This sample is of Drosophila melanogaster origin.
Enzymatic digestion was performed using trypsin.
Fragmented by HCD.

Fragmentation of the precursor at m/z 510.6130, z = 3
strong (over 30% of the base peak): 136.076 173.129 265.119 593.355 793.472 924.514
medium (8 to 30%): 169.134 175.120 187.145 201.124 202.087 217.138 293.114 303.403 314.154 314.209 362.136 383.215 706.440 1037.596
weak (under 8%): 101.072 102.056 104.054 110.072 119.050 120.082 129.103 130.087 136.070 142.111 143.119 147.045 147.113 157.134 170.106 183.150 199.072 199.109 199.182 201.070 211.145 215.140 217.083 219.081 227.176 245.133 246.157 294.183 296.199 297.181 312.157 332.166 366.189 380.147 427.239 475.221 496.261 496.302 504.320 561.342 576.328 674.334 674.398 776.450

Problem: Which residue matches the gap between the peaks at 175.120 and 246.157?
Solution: Taking the difference yields 71.037, in agreement with alanine (A), residue mass 71.037.

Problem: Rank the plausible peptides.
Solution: YESILMSLPLHAR (almost certain)

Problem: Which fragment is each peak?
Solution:
* 102.056 = immonium E
* 104.054 = immonium M
* 110.072 = immonium H
* 136.076 = immonium Y
* 173.129 = internal SI-CO
* 175.120 = y1
* 183.150 = internal LP-CO
* 199.072 = internal ES-H2O
* 199.182 = internal IL-CO
* 201.070 = internal MS-H2O
* 201.124 = internal SI
* 211.145 = internal LP
* 217.083 = internal ES
* 217.138 = internal LM-CO
* 219.081 = internal MS
* 227.176 = internal IL
* 245.133 = internal LM
* 246.157 = y2
* 265.119 = a2
* 293.114 = b2
* 296.199 = internal SIL-H2O
* 297.181 = y5^2+
* 314.154 = internal LMS-H2O
* 314.209 = internal SIL
* 332.166 = internal LMS
* 362.136 = b3-H2O
* 366.189 = y3-NH3
* 380.147 = b3
* 383.215 = y3
* 475.221 = b4-H2O
* 496.302 = y4
* 576.328 = y5-NH3
* 593.355 = y5
* 706.440 = y6
* 776.450 = y7-NH3
* 793.472 = y7
* 924.514 = y8
* 1037.596 = y9

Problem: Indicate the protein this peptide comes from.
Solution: Oxygen-dependent coproporphyrinogen-III oxidase (Coprox, Q9V3D2), residues 351 to 363.

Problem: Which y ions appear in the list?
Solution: y1, y2, y3, y4, y5, y6, y7, y8 and y9.

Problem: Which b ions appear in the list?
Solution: b2 and b3.